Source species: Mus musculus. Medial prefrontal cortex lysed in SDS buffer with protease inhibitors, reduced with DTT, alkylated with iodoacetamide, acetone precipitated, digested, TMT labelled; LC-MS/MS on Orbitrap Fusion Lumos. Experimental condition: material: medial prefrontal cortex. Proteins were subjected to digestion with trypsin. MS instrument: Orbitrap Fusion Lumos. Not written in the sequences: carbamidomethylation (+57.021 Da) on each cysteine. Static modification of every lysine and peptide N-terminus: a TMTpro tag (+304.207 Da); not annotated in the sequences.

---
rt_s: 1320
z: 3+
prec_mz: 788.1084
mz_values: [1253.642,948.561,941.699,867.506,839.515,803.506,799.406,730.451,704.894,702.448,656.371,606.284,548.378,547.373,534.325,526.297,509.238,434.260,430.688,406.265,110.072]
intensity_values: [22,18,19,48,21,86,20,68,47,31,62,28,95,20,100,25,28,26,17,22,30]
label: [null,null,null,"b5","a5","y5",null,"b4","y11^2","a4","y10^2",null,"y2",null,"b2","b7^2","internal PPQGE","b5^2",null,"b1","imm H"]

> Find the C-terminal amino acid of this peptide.
K, that is, lysine.

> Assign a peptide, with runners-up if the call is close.
TQPVHSPPPQGEPSAPK (confidence 99%)

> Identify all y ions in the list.
y2, y5, y10 and y11.

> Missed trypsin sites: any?
It has none.

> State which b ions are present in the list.
b1, b2, b4, b5 and b7.

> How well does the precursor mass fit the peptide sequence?
m/z calculated: 788.1052. Resulting error: +4.1 ppm.